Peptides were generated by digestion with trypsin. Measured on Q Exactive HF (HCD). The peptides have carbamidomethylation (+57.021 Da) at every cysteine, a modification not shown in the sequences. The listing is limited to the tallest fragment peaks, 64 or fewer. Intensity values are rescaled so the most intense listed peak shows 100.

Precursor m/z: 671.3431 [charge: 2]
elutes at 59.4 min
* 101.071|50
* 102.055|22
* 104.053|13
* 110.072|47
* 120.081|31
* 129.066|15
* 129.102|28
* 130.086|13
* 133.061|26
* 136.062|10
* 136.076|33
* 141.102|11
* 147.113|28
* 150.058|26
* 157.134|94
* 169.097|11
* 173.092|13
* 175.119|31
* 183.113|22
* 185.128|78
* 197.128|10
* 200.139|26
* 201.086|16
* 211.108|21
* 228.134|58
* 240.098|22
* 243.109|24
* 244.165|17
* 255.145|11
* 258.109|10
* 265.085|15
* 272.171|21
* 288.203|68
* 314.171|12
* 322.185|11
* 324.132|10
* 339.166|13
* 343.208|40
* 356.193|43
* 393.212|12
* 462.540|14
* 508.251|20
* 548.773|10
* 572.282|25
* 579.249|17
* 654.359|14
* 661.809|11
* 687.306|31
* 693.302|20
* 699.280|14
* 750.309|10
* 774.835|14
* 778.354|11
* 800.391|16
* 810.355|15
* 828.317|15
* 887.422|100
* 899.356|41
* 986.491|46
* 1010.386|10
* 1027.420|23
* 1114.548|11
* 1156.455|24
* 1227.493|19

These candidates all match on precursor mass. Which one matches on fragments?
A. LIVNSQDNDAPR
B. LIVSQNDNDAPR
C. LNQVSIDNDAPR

The answer is C, LNQVSIDNDAPR. Tally of matched b and y ions: 5 for A, 5 for B and 11 for C.

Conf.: high
Assigned peaks: [(887.42, "y8"), (228.13, "b2"), (101.07, "Q immonium"), (986.49, "y9"), (356.19, "b3"), (343.21, "y3"), (175.12, "y1"), (687.31, "y6"), (200.14, "a2"), (572.28, "y5"), (272.17, "y2"), (211.11, "b2-NH3"), (800.39, "y7"), (339.17, "b3-NH3"), (255.15, "y2-NH3"), (1114.55, "y10"), (548.77, "y10-H2O^2+")]